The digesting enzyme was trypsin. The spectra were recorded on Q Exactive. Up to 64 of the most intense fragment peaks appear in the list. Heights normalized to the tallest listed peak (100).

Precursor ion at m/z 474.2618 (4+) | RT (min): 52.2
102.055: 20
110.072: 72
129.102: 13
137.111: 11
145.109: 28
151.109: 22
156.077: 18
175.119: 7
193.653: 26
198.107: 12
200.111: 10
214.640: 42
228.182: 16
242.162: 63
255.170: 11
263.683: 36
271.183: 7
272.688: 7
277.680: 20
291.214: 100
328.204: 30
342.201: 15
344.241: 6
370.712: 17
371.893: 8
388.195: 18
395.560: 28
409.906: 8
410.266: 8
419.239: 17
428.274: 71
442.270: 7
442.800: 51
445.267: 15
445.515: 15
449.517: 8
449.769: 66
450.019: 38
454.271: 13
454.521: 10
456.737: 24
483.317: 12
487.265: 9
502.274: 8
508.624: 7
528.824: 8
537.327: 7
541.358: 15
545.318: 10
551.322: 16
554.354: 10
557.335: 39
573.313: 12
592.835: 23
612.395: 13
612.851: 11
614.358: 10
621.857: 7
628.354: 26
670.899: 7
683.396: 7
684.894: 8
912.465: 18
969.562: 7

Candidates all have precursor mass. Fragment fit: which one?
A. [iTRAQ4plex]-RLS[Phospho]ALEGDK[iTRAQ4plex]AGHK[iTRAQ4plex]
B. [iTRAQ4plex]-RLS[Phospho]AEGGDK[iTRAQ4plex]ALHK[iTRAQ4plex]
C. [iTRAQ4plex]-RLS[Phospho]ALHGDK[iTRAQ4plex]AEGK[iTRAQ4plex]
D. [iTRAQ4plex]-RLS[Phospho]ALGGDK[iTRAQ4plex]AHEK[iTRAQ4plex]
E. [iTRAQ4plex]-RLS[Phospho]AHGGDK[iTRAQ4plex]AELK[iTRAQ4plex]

B

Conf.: 99%
Matched peaks: Imm-E (102.055); Imm-H (110.072); tag ion (145.109); b1++ (151.109); y2++ (214.640); b3-H3PO4++ (242.162); y3++ (271.183); b4-H3PO4++ (277.680); y1 (291.214); b5-H3PO4++ (342.201); internal-K[iTRAQ4plex]A (344.241); b6-H3PO4++ (370.712); y8+++ (371.893); y2-H2O (410.266); y2 (428.274); y5++ (442.800); prec-H3PO4++++ (449.769); prec-H3PO4++++ isotope (450.019); b8-H3PO4++ (456.737); b3-H3PO4 (483.317); internal-GGDK[iTRAQ4plex] (502.274); y7++ (528.824); y3 (541.358); b4-H3PO4 (554.354); y8++ (557.335); b9-H3PO4++ (592.835); y4 (612.395); y9-H2O++ (612.851); y9++ (621.857); b10-H3PO4++ (628.354); b5-H3PO4 (683.396); b11-H3PO4++ (684.894); b8-H3PO4 (912.465)